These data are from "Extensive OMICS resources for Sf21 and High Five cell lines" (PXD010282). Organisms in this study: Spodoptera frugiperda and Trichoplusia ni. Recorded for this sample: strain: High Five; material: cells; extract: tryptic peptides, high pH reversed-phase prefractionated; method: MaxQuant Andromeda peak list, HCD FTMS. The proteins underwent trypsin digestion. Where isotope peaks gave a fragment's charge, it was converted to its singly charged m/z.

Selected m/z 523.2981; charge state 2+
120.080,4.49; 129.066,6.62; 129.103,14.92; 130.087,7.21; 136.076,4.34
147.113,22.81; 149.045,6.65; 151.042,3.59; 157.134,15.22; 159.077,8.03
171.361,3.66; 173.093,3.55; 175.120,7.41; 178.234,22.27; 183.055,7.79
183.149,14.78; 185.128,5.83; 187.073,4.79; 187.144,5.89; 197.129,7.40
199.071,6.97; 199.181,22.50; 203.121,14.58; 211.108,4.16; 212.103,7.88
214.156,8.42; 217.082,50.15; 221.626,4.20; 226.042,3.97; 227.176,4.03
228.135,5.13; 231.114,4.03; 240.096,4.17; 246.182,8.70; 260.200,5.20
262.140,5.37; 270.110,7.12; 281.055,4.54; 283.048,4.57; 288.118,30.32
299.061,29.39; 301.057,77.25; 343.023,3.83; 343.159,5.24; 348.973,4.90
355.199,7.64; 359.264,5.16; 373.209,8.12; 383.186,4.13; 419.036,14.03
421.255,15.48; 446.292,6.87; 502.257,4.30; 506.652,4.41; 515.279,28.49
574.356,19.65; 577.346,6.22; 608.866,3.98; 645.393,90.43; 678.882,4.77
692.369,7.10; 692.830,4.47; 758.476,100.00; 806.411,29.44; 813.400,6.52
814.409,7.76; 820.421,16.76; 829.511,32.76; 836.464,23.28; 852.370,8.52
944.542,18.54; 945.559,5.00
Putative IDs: {"TN[Deamidated]ALAQSIVK": "99%"}
Mods: deamidation on N2
Theoretical neutral mass: 1044.5815 Da
Mass error: +0.1 ppm
Bonds covered: 8 of 9
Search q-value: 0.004
Source protein: 28S ribosomal protein S30, mitochondrial (LOC113503435, A0A7E5WKH0)
Residues: 164-173
Stretches of unproven order: Q6-S7
Ion assignments: 147.11 -> y1; 246.18 -> y2; 359.26 -> y3; 574.36 -> y5; 645.39 -> y6; 758.48 -> y7; 829.51 -> y8; 944.54 -> y9; 217.08 -> b2; 288.12 -> b3; 129.10 -> y1-H2O; 130.09 -> y1-NH3; 199.07 -> b2-H2O; 270.11 -> b3-H2O; 157.13 -> int. AL-CO; 159.08 -> int. N[Deamidated]A-CO; 185.13 -> int. AL; 187.07 -> int. N[Deamidated]A